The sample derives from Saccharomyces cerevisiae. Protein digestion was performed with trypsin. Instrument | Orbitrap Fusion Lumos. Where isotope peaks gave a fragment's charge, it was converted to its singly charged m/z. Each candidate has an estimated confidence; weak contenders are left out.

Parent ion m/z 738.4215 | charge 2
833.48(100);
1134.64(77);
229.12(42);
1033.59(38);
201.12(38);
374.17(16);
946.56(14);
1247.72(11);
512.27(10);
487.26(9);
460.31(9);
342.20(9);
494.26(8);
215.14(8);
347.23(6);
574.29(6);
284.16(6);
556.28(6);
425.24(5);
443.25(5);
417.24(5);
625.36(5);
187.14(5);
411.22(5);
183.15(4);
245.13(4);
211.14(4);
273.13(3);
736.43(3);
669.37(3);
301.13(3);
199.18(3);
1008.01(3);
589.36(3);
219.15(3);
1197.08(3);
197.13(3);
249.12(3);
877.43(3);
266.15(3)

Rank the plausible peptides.
DLITSLPFEISLK
Certainty: very strong, 99%

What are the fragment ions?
[(183.15, "int(LP-CO)"), (187.14, "int(IT-CO)"), (197.13, "int(IT-H2O)"), (201.12, "a2"), (211.14, "int(LP)"), (215.14, "int(IT)"), (229.12, "b2"), (245.13, "int(PF)"), (342.20, "b3"), (347.23, "y3"), (374.17, "int(PFE)"), (417.24, "y7 2+"), (425.24, "b4-H2O"), (443.25, "b4"), (460.31, "y4"), (487.26, "int(LPFE)"), (512.27, "b5-H2O"), (574.29, "int(PFEIS)"), (589.36, "y5"), (625.36, "b6-H2O"), (736.43, "y6"), (833.48, "y7"), (946.56, "y8"), (1033.59, "y9"), (1134.64, "y10"), (1247.72, "y11")]

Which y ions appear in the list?
y3, y4, y5, y6, y7, y8, y9, y10 and y11.

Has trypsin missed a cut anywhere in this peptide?
Zero.

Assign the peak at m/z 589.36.
The peak at m/z 589.36 is the ion y5, which here means the last 5 residues (EISLK), charge 1+.

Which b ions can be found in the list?
b2, b3 and b4.